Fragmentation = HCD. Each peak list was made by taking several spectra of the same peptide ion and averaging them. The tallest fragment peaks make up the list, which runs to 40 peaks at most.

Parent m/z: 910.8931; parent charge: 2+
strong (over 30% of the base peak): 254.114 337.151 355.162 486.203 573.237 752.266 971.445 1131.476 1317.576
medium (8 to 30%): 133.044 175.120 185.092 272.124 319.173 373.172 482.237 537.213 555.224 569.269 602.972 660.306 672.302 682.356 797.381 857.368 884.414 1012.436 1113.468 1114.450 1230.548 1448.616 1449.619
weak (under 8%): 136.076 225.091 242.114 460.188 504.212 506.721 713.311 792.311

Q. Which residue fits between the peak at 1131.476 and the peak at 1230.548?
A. The two peaks differ by 99.072; this matches valine (V), residue mass 99.068.

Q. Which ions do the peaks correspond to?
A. 175.120 y1, 319.173 y3, 482.237 y4, 569.269 y5, 682.356 y6, 797.381 y7, 884.414 y8, 971.445 y9, 1131.476 y10, 1230.548 y11, 1317.576 y12, 1448.616 y13, 185.092 b2, 272.124 b3, 373.172 b4, 504.212 b5, 1113.468 y10-H2O, 1114.450 y10-NH3, 254.114 b3-H2O, 355.162 b4-H2O, 486.203 b5-H2O, 573.237 b6-H2O, 672.302 b7-H2O, 133.044 imm C(cam), 136.076 imm Y, 1449.619 y13 iso1

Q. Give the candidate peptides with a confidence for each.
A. [Acetyl]-AASTMSVC[Carbamidomethyl]SSDLSYGSR
Match confidence: firm, 99%

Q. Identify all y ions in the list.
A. y1, y3, y4, y5, y6, y7, y8, y9, y10, y11, y12 and y13.

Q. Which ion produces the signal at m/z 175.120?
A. The peak at m/z 175.120 is assigned to y1, which represents the last residue (R), charge 1+.

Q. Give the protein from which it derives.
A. Keratin-associated protein 10-6 (KRTAP10-6, P60371), residues 2 to 18 (not unique: other genes encoding it, 1).